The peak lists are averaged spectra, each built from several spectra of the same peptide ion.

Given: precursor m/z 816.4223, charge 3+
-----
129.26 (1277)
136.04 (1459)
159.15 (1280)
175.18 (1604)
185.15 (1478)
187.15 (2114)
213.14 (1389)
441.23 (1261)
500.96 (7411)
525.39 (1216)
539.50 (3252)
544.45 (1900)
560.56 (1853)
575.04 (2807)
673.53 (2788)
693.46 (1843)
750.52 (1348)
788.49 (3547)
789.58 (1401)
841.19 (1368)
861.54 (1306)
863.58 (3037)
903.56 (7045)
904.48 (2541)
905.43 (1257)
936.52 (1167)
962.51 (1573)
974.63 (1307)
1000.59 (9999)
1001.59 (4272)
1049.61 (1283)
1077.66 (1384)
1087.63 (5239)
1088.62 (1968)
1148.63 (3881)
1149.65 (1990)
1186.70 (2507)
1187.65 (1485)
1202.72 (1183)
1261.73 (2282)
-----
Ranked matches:
1) GGEAHQLGLVDALVSPN[Deamidated]DLVNTAR	very high, 98%
Modified residues: deamidation on N17 | Monoisotopic mass: 2446.2452 Da | Share of listed intensity explained: 79% | Bond coverage: 13 of 23
Interpreted peaks:
-----
129.26 (1277) none
136.04 (1459) none
159.15 (1280) none
175.18 (1604) y1
185.15 (1478) none
187.15 (2114) none
213.14 (1389) none
441.23 (1261) none
500.96 (7411) y9^2+
525.39 (1216) none
539.50 (3252) b11^2+
544.45 (1900) y10^2+
560.56 (1853) none
575.04 (2807) b12^2+
673.53 (2788) y6
693.46 (1843) b7
750.52 (1348) b8
788.49 (3547) y7
789.58 (1401) y7 M+1
841.19 (1368) none
861.54 (1306) none
863.58 (3037) b9
903.56 (7045) y8
904.48 (2541) y8 M+1
905.43 (1257) none
936.52 (1167) none
962.51 (1573) b10
974.63 (1307) none
1000.59 (9999) y9
1001.59 (4272) y9 M+1
1049.61 (1283) a11
1077.66 (1384) b11
1087.63 (5239) y10
1088.62 (1968) y10 M+1
1148.63 (3881) b12
1149.65 (1990) b12 M+1
1186.70 (2507) y11
1187.65 (1485) y11 M+1
1202.72 (1183) none
1261.73 (2282) b13
-----

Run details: The sample was taken from Zea mays. The fragments were produced by HCD. The fragment scans are low resolution (about ±0.5 m/z).